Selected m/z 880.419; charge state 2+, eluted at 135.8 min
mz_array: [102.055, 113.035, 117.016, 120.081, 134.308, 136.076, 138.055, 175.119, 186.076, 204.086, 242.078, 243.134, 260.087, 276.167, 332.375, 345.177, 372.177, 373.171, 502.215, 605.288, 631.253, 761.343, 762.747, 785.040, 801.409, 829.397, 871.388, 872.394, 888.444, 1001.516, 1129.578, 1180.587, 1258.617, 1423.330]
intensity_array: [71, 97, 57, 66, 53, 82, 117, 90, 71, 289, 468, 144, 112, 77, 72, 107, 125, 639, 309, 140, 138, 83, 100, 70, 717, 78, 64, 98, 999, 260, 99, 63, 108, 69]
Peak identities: imm. E = 102.055 | y1 = 175.119 | b2-H2O = 242.078 | int. EL = 243.134 | b2 = 260.087 | y2 = 276.167 | a3 = 345.177 | int. ELE = 372.177 | b3 = 373.171 | b4 = 502.215 | y5 = 605.288 | b5 = 631.253 | y7 = 801.409 | b7 = 872.394 | y8 = 888.444 | y9 = 1001.516 | y10 = 1129.578 | y11 = 1258.617
Possible identities:
#1 (carb)-SELEEQLSPVAEETR [probable]
Formula: C72H118N20O31; Share of listed intensity explained: 77%; Bonds covered: 10 of 14; Source protein: Apolipoprotein E (APOE, Q28502); Species: Macaca mulatta; Measured neutral mass: 1758.823 Da; Residues the ladder does not order: S1-E2, P9-V10, A11-E13

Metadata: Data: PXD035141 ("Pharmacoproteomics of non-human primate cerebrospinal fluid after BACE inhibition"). Species: Macaca mulatta. The sample: material: cerebrospinal fluid. Protease used: trypsin. Acquisition: HCD on Q Exactive.